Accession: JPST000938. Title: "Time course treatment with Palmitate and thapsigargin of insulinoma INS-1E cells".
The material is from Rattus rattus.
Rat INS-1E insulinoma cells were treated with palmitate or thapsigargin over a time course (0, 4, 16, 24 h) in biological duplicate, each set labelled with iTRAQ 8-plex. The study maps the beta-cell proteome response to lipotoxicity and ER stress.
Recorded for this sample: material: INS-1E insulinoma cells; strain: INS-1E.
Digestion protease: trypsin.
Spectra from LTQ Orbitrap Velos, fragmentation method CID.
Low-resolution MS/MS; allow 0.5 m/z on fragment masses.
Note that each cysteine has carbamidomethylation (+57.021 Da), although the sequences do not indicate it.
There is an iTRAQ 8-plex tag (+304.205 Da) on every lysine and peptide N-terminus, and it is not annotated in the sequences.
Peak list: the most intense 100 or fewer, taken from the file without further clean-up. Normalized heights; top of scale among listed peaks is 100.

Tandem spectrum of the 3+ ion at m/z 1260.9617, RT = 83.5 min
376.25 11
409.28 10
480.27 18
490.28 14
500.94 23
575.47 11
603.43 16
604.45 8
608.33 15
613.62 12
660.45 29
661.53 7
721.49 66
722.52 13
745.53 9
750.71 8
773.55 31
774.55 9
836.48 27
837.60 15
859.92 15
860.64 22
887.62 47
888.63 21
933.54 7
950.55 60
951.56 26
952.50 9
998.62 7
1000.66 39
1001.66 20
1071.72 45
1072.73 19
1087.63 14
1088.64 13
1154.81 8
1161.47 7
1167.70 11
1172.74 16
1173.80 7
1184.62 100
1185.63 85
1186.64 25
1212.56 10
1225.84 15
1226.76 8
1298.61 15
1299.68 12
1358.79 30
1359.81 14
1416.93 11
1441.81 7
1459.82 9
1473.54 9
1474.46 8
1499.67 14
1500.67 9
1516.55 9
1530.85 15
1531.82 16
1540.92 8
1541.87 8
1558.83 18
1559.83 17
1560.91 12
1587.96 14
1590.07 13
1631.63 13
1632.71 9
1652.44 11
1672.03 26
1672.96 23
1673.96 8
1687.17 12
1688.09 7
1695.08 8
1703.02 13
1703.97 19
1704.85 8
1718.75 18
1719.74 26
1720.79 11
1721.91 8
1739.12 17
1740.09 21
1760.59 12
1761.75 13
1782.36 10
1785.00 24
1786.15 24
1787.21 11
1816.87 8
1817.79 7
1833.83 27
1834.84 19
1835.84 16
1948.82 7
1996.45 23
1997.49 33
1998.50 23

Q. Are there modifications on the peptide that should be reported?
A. Yes, this peptide carries dioxidation on W21.

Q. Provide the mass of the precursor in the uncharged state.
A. Result 3779.863 Da; calc: (m/z − 1.00728) × 3.

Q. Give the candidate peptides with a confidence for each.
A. AGGLGINLATADTVIIYDSDW(+31.99)NPHNDIQAFSR
Chance of being right: 0.90

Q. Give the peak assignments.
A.
409.28 → y3
480.27 → y4
608.33 → y5
721.49 → y6
836.48 → y7
950.55 → y8
1087.63 → y9
1184.62 → y10
1298.61 → y11
1631.63 → y13
1718.75 → y14
859.92 → y14(2+)
1833.83 → y15
1161.47 → y19(2+)
1590.07 → y28(2+)
376.25 → b1
490.28 → b3
603.43 → b4
660.45 → b5
773.55 → b6
887.62 → b7
1000.66 → b8
1071.72 → b9
1172.74 → b10
1358.79 → b12
1459.82 → b13
1558.83 → b14
1672.03 → b15
1785.00 → b16
1473.54 → b25(2+)
1530.85 → b26(2+)
1687.17 → b29(2+)
1760.59 → b30(2+)
933.54 → y8-NH3
1499.67 → y12-NH3
1816.87 → y15-NH3
1154.81 → b10-H2O
1225.84 → b11-H2O
1441.81 → b13-H2O
1540.92 → b14-H2O
575.47 → a4
745.53 → a6
604.45 → b4 M+1
661.53 → b5 M+1
722.52 → y6 M+1
774.55 → b6 M+1
837.60 → y7 M+1
888.63 → b7 M+1
951.56 → y8 M+1
1001.66 → b8 M+1
1072.73 → b9 M+1
1173.80 → b10 M+1
1185.63 → y10 M+1
1299.68 → y11 M+1
1359.81 → b12 M+1
1500.67 → y12-NH3 M+1
1559.83 → b14 M+1
1632.71 → y13 M+1
1672.96 → b15 M+1
1786.15 → b16 M+1
1817.79 → y15-NH3 M+1
1834.84 → y15 M+1

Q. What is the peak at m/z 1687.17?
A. It is b29(2+) at m/z 1687.17: the first 29 residues (AGGLGINLATADTVIIYDSDWNPHNDIQA), charge 2+.

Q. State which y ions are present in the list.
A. y3, y4, y5, y6, y7, y8, y9, y10, y11, y13, y14, y15, y19 and y28.

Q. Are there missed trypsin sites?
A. Count: 0.